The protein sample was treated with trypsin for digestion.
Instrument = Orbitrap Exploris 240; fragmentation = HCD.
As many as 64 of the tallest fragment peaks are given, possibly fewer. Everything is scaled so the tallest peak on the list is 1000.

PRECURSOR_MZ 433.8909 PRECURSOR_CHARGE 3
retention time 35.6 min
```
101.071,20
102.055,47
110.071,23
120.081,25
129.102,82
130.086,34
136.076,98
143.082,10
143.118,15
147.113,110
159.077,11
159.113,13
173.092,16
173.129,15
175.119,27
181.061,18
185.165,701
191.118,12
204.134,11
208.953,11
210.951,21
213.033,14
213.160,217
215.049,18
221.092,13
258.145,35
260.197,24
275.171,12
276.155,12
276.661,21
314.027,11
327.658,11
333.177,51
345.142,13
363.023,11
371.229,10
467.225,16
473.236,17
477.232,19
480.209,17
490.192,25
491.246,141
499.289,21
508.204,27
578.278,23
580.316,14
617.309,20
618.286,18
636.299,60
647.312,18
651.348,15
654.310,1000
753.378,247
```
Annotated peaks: y1 +K 147.113; y2 +Q 275.171; y4 +SD 477.232; y5 +T 578.278; b4 467.225; b6 +LA 651.348; y1-H2O 129.102; y1-NH3 130.086; y2-NH3 258.145; a2 173.129; imm. Q 101.071; imm. E 102.055; imm. H 110.071
Candidate: SIHELAATSDQK (0.90)
Mods: none
Elemental formula: C54H90N16O21
Precursor error: +3.2 ppm
Share of listed intensity explained: 13%
Bonds covered: 6 of 11
Neutral mass: 1298.651 Da